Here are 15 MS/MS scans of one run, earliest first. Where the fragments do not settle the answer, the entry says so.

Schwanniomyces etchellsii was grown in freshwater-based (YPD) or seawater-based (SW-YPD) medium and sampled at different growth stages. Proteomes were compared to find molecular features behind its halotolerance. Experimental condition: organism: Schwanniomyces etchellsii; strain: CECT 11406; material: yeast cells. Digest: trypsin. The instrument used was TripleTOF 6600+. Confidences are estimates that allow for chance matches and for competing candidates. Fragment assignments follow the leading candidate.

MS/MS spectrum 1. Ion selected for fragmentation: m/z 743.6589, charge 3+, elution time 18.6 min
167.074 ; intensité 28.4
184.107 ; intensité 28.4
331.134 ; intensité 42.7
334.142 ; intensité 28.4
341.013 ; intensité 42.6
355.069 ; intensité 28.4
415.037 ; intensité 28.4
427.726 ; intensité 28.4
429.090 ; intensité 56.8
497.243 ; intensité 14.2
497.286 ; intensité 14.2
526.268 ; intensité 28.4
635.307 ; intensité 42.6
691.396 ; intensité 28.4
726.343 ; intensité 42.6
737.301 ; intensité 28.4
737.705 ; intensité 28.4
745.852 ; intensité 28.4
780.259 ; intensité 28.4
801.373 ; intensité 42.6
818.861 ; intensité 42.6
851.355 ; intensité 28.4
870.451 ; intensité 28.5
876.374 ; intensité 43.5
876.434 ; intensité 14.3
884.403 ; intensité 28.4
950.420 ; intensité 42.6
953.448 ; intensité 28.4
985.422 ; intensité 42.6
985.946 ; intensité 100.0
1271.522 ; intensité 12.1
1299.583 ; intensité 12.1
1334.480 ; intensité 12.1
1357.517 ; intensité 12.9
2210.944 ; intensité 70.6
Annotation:
* 876.37 = y15^2+
* 635.31 = y11^2+
* 726.34 = y6
* 818.86 = y14^2+
* 985.42 = y17^2+
* 334.14 = internal AFD
* 427.73 = y7^2+
* 526.27 = y4
* 780.26 = b7-17
* 1357.52 = b12-18
Leading candidate: QMAFDM[Oxidation]GYAESQKAEQEHI
Estimated confidence: probable
PTMs: oxidation on M6 | Molecular formula: C94H141N25O34S2 | Precursor neutral mass: 2227.955 Da | Residues the ladder does not order: Q1-M2, A3-F4, M6-Y8, A9-Q12, A14-E15, Q16-I19

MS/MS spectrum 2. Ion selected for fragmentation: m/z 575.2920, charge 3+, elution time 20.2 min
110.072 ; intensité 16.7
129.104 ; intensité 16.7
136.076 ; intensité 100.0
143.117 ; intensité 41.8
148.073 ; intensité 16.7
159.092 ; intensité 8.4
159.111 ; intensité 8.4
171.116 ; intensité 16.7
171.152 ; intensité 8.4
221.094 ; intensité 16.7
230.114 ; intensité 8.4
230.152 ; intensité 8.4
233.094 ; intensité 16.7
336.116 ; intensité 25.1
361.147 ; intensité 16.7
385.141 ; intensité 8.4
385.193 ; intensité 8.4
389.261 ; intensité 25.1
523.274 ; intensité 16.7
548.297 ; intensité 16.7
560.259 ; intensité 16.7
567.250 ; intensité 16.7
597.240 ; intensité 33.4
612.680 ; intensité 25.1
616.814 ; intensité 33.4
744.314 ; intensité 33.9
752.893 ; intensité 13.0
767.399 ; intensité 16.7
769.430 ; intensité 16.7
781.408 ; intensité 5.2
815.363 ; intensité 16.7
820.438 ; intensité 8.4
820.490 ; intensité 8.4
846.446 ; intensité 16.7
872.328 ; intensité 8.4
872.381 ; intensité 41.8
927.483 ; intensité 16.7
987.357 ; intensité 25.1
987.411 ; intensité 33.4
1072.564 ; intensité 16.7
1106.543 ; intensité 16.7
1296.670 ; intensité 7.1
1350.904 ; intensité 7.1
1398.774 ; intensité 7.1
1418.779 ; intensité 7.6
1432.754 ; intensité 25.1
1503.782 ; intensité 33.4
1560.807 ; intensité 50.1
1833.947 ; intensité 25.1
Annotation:
* 136.08 = imm(Y)
* 1560.81 = y14
* 616.81 = y10^2+
* 1503.78 = y13
* 1432.75 = y12
* 221.09 = b2
* 846.45 = y7
* 159.09 = imm(W)
* 230.11 = internal GAT
Leading candidate: YGATVISWKEDGIER
Estimated confidence: probable
PTMs: none | Molecular formula: C77H118N20O25 | Precursor neutral mass: 1722.854 Da | Residues the ladder does not order: T4-V5, I6-W8, K9-R15

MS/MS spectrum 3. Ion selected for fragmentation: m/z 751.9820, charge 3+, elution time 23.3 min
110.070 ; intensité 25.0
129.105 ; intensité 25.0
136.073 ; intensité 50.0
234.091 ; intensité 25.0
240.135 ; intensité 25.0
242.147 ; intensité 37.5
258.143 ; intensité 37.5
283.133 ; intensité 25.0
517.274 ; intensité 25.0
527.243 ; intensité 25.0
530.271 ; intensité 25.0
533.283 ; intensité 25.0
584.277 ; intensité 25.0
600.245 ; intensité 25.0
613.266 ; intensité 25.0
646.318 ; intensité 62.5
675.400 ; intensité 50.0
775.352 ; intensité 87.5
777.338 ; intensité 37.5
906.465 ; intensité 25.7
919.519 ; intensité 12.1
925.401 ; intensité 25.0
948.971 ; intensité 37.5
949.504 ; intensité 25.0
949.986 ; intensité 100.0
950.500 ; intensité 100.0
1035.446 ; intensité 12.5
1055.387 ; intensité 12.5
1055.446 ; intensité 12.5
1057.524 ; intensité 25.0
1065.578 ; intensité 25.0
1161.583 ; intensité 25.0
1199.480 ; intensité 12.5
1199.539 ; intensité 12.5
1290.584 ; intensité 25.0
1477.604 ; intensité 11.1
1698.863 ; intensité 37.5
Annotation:
* 775.35 = y6
* 646.32 = y5
* 136.07 = imm(Y)
* 777.34 = b7
* 517.27 = y4
* 600.25 = y9^2+
* 1055.45 = b9
* 1199.48 = y9
* 1477.60 = y11
Leading candidate: SNGELEFYDC[Carbamidomethyl]TYEEENVR
Estimated confidence: probable
PTMs: carbamidomethylation on C10 | Molecular formula: C95H136N24O38S | Precursor neutral mass: 2252.924 Da | Residues the ladder does not order: S1-F7, Y8-D9, C10-Y12, E15-R18

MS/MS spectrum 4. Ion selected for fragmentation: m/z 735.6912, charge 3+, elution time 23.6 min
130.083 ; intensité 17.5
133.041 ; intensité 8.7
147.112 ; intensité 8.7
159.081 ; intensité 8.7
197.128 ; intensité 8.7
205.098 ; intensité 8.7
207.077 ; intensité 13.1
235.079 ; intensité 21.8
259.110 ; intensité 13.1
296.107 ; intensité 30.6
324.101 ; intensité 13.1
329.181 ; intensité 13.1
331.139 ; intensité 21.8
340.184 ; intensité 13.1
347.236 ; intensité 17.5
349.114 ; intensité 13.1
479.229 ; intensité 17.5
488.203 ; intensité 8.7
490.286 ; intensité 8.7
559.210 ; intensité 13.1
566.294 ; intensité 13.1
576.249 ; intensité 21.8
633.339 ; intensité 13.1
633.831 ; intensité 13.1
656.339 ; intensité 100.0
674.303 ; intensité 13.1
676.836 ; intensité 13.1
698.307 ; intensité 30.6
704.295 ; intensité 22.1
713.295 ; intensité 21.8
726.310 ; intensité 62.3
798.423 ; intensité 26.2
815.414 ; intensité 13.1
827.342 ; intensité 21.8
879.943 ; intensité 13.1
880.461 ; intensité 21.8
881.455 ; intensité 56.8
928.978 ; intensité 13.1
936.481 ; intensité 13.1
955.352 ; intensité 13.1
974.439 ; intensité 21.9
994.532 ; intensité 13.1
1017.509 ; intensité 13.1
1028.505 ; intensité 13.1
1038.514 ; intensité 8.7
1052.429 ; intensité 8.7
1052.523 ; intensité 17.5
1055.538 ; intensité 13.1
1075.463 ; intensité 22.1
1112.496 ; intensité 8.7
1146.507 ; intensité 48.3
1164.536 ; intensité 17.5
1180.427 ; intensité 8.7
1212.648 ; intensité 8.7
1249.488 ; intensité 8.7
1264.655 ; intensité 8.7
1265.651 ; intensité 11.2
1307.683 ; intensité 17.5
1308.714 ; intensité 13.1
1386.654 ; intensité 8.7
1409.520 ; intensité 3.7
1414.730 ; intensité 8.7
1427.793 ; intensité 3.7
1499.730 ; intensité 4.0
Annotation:
* 881.46 = y8
* 235.08 = b2
* 576.25 = b5
* 207.08 = a2
* 349.11 = b3
* 559.21 = b5-17
* 566.29 = y5
* 815.41 = y15^2+
* 928.98 = y17^2+
* 994.53 = y9
* 147.11 = y1
* 1212.65 = y11
* 1414.73 = y13
Leading candidate: M[Oxidation]SNNISQTTAFISDINHAPK
Estimated confidence: probable
PTMs: oxidation on M1 | Molecular formula: C93H149N27O33S | Precursor neutral mass: 2204.052 Da | Residues the ladder does not order: M1-S2, N4-I5, S6-Q7, A10-F11, S13-I15, N16-P19

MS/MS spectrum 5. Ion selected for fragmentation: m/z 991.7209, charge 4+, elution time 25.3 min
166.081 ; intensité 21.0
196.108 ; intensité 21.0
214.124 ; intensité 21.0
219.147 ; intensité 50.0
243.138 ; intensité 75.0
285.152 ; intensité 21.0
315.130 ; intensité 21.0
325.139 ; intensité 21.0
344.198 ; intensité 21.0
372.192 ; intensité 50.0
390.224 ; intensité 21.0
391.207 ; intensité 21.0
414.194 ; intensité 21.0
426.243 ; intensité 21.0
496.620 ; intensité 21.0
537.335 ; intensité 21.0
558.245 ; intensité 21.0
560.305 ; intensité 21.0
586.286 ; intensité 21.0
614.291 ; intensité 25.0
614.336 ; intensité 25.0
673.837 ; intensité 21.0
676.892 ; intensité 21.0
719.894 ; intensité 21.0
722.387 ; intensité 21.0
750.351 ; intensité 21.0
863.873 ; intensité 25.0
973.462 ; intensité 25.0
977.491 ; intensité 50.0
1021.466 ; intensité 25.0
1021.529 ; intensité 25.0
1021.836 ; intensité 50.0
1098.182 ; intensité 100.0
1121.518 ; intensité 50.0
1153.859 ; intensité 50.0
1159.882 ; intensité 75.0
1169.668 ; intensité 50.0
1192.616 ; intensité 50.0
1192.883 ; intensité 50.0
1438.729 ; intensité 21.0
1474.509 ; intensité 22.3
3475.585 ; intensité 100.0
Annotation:
* 3475.59 = y31
* 243.14 = b2
* 372.19 = y7^2+
* 977.49 = y9
* 614.34 = y6
* 426.24 = y4
* 586.29 = b5-17
* 1438.73 = y13
Leading candidate: ELFVNANDGSNEGIYHETKPYFSVQFHPESTPGPR
Estimated confidence: uncertain
Precursor neutral mass: 3962.854 Da

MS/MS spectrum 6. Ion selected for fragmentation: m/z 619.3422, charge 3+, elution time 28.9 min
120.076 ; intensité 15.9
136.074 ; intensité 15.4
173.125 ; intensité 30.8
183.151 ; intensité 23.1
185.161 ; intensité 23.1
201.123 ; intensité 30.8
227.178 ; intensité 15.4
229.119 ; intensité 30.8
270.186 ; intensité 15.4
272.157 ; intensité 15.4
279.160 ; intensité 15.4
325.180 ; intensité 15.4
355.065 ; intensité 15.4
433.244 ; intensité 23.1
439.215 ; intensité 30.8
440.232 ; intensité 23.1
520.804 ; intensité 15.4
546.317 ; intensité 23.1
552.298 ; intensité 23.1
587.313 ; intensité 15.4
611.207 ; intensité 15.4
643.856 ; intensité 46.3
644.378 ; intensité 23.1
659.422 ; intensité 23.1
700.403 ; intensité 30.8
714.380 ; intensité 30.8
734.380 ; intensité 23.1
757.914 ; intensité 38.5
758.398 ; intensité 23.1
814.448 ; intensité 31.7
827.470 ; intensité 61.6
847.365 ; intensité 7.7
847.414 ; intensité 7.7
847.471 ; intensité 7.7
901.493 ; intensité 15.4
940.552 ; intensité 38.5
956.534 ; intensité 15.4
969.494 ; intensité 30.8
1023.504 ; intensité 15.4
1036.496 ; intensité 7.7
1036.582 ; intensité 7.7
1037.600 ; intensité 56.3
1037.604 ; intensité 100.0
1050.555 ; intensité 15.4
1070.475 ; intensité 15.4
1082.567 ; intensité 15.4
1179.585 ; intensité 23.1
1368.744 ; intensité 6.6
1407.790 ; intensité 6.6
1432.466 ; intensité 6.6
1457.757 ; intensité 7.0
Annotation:
* 643.86 = y11^2+
* 757.91 = y13^2+
* 814.45 = y14^2+
* 201.12 = a2
* 229.12 = b2
* 439.22 = b4-18
* 700.40 = y12^2+
* 433.24 = y4
* 546.32 = y5
* 552.30 = b5-18
* 659.42 = y6
* 1179.59 = b10-18
* 587.31 = y10^2+
* 1050.56 = b9-18
Leading candidate: EVLDILRNDELLTANK
Estimated confidence: secure
PTMs: none | Molecular formula: C80H138N22O28 | Precursor neutral mass: 1855.005 Da | Residues the ladder does not order: E1-V2, R7-E10, T13-K16

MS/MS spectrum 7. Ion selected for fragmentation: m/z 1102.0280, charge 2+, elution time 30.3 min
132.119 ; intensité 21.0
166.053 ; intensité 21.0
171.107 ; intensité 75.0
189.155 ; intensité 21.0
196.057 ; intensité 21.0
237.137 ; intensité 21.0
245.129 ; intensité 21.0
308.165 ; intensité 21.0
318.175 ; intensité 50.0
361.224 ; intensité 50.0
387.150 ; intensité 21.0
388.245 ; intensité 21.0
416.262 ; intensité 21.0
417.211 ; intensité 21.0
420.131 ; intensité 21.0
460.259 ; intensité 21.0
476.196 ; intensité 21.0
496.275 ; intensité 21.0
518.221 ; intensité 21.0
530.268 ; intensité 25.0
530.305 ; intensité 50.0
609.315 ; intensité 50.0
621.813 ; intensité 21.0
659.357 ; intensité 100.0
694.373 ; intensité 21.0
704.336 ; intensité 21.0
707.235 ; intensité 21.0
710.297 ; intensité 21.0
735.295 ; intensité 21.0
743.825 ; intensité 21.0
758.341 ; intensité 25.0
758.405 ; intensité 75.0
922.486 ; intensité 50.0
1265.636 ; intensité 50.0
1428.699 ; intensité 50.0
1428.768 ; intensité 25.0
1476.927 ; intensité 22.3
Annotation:
* 659.36 = y5
* 758.41 = y6
* 318.18 = b3
* 530.31 = y4
* 1265.64 = y10
* 1428.70 = y11
* 387.15 = internal AADE
* 416.26 = y3
* 460.26 = b5
Leading candidate: AVFAAADEYNMVYVENQIR
Estimated confidence: probable
PTMs: none | Molecular formula: C98H147N25O31S | Precursor neutral mass: 2202.041 Da | Residues the ladder does not order: A1-F3, A6-E8, N10-Y13, Q17-R19

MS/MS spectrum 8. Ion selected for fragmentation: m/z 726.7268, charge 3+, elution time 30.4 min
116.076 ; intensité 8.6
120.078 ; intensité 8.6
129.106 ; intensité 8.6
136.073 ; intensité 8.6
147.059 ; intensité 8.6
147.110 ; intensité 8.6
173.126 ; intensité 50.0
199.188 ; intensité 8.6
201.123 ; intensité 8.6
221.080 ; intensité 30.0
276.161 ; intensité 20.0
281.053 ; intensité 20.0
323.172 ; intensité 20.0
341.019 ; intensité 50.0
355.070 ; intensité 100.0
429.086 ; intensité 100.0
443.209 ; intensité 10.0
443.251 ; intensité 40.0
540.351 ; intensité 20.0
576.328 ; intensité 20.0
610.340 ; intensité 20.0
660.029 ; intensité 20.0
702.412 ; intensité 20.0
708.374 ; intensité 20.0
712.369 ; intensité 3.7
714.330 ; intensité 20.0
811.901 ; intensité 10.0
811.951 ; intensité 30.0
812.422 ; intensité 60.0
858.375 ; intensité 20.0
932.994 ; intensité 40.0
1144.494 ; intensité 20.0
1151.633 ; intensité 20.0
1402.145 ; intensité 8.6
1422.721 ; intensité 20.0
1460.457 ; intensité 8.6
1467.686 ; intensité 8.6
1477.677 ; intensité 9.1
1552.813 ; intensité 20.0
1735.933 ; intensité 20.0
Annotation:
* 812.42 = b15^2+
* 173.13 = a2
* 443.25 = b4
* 932.99 = y17^2+
* 576.33 = y10^2+
* 1151.63 = y10
* 1735.93 = y16
* 147.11 = y1
* 201.12 = b2
Leading candidate: SLIEIAEGVDPEIKELGTHK
Estimated confidence: probable
PTMs: none | Molecular formula: C96H160N24O33 | Precursor neutral mass: 2177.159 Da | Residues the ladder does not order: S1-L2, I5-D10, P11-E15, L16-H19

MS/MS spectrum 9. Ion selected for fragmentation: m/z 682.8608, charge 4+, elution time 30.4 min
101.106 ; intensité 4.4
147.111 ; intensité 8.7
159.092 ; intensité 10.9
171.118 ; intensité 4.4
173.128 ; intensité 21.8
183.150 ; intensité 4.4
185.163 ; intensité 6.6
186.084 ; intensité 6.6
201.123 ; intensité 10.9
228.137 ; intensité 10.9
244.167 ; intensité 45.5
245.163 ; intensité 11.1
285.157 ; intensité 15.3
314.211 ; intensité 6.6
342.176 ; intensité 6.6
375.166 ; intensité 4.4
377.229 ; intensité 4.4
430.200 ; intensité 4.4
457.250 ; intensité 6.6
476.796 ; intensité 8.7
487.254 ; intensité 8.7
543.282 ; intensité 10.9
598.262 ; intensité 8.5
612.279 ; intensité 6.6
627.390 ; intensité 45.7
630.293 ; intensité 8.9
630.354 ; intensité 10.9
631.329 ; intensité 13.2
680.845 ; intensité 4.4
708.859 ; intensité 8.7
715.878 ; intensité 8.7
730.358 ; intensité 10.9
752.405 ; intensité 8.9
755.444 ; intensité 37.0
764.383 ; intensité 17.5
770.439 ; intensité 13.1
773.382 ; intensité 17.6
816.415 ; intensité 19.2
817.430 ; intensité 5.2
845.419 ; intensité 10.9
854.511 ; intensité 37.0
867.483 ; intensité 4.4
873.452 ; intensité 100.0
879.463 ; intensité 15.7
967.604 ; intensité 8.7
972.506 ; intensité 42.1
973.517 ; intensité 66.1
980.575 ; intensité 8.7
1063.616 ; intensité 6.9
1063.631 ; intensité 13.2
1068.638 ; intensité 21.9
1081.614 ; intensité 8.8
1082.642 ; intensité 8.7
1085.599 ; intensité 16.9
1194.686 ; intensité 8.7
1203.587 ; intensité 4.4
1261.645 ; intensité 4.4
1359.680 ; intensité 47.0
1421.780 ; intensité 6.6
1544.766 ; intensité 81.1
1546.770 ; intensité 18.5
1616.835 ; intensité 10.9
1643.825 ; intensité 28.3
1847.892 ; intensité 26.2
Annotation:
* 873.45 = y8
* 1544.77 = b14
* 1359.68 = b12
* 244.17 = y2
* 972.51 = y9
* 1643.83 = b15
* 816.42 = y7
* 764.38 = b14-17^2+
* 1085.60 = y10
* 285.16 = internal VGQ
* 159.09 = imm(W)
* 630.35 = y6
* 147.11 = y1
* 708.86 = b13^2+
* 342.18 = internal GVGQ
* 457.25 = b4
* 101.11 = imm(K)
* 375.17 = internal C[Carbamidomethyl]TI
* 1203.59 = b10
Leading candidate: DRGKPFQC[Carbamidomethyl]TIGVGQVIVGWDTGIPK
Estimated confidence: secure
PTMs: carbamidomethylation on C8 | Molecular formula: C122H194N34O35S | Precursor neutral mass: 2727.414 Da | Residues the ladder does not order: D1-K4, P5-I10, G11-V12, D20-I23

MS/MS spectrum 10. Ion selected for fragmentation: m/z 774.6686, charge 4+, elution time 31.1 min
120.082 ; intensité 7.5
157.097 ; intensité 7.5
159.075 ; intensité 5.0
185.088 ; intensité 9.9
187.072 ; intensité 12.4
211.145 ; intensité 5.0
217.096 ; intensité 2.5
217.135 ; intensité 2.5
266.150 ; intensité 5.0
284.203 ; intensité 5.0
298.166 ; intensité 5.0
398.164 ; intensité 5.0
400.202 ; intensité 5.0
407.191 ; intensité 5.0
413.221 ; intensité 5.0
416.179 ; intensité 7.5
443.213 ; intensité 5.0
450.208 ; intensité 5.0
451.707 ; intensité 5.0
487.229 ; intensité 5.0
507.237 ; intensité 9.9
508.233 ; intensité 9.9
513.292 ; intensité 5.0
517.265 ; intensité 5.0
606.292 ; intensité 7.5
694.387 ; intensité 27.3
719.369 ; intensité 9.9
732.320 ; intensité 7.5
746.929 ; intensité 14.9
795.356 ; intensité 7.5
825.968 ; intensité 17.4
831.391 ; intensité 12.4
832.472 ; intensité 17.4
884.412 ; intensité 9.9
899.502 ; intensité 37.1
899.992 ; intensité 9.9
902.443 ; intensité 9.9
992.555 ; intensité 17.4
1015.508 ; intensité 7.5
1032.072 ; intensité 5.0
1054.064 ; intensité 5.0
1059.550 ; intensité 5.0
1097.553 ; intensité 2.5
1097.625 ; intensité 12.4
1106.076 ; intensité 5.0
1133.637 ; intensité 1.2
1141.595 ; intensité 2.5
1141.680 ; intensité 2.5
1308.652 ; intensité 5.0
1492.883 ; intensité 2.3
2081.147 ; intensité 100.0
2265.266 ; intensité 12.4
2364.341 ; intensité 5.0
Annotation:
* 2081.15 = y19
* 899.50 = y16^2+
* 694.39 = y19^3+
* 825.97 = y15^2+
* 992.56 = y18^2+
* 746.93 = y13^2+
* 187.07 = b2
* 831.39 = b8
* 1097.63 = y20^2+
* 2265.27 = y21
* 884.41 = b9-18
* 120.08 = imm(F)
* 416.18 = b4
* 732.32 = b7
* 1015.51 = b10
* 159.08 = a2
* 211.15 = internal LP
* 398.16 = b4-18
* 513.29 = y9-18^2+
* 1032.07 = y19-18^2+
* 2364.34 = y22
* 1492.88 = y13
Leading candidate: GEQTSTQVALPSVFSAPVRPDIVHSVFVK
Estimated confidence: probable
PTMs: none | Molecular formula: C140H223N37O42 | Precursor neutral mass: 3094.645 Da | Residues the ladder does not order: G1-E2, Q3-T4, S5-Q7, S12-V13, S15-A16, P17-K29

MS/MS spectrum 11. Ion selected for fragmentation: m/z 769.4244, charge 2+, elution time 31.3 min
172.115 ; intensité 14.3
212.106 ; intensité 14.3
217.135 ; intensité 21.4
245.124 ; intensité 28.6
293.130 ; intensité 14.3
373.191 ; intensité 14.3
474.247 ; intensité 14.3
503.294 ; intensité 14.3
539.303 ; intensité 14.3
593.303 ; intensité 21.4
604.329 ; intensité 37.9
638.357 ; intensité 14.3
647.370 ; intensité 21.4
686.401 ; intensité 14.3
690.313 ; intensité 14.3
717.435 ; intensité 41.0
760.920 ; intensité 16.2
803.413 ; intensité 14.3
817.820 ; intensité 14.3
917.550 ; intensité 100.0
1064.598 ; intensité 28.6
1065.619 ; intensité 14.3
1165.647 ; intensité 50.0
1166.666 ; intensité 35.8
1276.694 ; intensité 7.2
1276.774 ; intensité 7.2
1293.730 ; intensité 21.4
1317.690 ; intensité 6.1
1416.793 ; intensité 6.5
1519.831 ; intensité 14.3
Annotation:
* 917.55 = y9
* 1165.65 = y11
* 717.44 = y7
* 1064.60 = y10
* 217.14 = a2
* 647.37 = y12^2+
* 1293.73 = y12
* 760.92 = precursor-17^2+
* 373.19 = b3
* 474.25 = b4
* 503.29 = y5
* 638.36 = y12-18^2+
* 803.41 = b7-18
* 1276.69 = y12-17
Leading candidate: MLQTFTVLTSGLAR
Estimated confidence: probable
PTMs: none | Molecular formula: C68H116N18O20S | Precursor neutral mass: 1536.834 Da | Residues the ladder does not order: M1-L2, T6-V7, L8-T9, S10-R14

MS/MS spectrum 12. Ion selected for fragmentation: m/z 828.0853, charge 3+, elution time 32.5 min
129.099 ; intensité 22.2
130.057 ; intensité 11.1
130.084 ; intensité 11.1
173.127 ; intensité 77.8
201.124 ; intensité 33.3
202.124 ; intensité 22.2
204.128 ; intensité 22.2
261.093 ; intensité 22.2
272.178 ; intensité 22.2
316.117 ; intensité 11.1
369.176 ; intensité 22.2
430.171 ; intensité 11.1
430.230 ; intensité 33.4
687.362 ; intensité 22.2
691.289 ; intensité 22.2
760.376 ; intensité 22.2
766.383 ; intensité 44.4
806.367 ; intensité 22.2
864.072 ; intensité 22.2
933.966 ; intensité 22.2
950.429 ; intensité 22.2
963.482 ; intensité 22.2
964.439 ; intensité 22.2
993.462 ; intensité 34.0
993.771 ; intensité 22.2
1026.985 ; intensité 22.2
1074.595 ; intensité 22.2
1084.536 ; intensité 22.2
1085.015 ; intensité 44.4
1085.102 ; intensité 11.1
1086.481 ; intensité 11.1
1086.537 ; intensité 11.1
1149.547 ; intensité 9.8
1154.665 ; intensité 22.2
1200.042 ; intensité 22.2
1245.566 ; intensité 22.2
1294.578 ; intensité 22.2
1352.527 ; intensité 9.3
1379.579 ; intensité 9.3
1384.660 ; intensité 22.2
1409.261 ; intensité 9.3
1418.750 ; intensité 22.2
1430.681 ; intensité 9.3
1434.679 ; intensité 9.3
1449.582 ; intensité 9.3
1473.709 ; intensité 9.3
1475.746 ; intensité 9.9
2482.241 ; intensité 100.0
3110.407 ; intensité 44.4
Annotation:
* 2482.24 = precursor
* 430.23 = b4
* 933.97 = y16^2+
* 1074.60 = y9
* 1084.54 = y18^2+
* 1418.75 = y12
* 130.08 = y1-17
Leading candidate: SVKDWAFETWSASSLKDFLHK
Estimated confidence: probable
PTMs: none | Molecular formula: C116H168N28O33 | Precursor neutral mass: 2481.234 Da | Residues the ladder does not order: S1-K3, A6-T9, W10-A12, S13-K21

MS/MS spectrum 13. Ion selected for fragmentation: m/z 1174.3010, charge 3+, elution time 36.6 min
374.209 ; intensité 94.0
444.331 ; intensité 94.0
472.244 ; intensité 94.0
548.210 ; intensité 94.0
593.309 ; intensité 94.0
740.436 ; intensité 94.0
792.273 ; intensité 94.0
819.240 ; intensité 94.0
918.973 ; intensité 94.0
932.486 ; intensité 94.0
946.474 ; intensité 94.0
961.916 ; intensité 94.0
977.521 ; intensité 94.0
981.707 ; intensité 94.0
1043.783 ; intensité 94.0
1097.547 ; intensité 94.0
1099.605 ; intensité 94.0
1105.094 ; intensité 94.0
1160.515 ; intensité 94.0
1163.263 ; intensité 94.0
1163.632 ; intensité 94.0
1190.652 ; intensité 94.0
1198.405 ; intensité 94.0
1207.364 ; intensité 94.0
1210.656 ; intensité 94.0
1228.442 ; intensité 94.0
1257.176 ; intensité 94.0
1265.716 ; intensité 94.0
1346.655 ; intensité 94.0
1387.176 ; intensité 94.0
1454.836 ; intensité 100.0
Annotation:
* 1454.84 = y15
* 374.21 = y3
* 977.52 = b19^2+
* 1099.61 = y11
Leading candidate: TPGHPERLDVPGIEVTTGPLGQGISNAVGLALAQR
Estimated confidence: uncertain
Precursor neutral mass: 3519.881 Da

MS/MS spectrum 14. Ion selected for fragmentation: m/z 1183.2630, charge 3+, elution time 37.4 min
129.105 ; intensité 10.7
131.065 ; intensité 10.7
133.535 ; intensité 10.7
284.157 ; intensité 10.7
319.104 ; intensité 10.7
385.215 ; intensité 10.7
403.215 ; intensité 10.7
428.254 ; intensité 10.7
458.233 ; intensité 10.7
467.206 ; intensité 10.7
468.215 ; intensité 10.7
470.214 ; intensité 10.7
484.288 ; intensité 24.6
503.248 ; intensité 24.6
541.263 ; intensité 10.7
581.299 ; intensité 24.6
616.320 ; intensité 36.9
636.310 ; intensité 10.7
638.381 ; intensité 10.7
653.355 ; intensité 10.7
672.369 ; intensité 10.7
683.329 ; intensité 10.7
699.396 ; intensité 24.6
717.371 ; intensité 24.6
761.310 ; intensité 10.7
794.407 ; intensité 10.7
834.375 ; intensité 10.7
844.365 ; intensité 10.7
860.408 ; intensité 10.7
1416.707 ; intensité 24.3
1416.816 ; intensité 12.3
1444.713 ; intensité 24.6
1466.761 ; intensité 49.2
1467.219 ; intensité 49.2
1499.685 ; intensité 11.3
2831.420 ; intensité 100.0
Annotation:
* 2831.42 = y27
* 616.32 = b6
* 503.25 = b5
* 717.37 = b7
* 284.16 = b3-18
* 860.41 = y8
Leading candidate: TSLSNITPSGDLFDEIIGTPSSVIKDVPEGSESR
Estimated confidence: uncertain
Precursor neutral mass: 3546.767 Da

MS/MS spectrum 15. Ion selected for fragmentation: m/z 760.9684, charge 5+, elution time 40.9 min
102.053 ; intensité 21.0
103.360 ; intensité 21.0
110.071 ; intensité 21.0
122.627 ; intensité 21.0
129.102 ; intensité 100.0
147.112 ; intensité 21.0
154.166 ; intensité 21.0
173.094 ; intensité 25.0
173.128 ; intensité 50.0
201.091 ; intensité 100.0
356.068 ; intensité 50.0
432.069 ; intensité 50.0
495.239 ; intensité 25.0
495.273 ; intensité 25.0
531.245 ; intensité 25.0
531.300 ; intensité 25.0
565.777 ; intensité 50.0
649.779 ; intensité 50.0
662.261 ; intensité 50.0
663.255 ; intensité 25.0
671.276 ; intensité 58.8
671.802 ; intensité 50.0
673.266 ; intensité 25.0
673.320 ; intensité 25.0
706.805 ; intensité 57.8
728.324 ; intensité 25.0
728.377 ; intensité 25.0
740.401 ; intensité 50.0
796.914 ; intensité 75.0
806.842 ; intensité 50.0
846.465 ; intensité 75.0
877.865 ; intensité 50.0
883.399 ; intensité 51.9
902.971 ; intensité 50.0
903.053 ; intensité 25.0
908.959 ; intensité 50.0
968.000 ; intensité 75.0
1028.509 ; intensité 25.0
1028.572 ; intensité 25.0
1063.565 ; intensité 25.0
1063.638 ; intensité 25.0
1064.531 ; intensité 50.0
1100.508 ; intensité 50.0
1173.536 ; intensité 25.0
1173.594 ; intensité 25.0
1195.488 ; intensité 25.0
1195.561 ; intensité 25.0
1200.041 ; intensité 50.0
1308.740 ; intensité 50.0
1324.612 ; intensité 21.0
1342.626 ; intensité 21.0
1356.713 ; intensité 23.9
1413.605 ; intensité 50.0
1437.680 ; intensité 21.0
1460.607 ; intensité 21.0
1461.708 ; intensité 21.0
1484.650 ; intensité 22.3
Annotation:
* 129.10 = y1-18
* 671.28 = b11^2+
* 706.81 = b12^2+
* 806.84 = b14^2+
* 877.87 = b16^2+
* 902.97 = y16^2+
* 1063.57 = y9
* 110.07 = imm(H)
* 147.11 = y1
Leading candidate: C[Carbamidomethyl]FGFVHYETAEAAEAAIENVNGMLLNDREVFVGK
Estimated confidence: uncertain
Precursor neutral mass: 3799.806 Da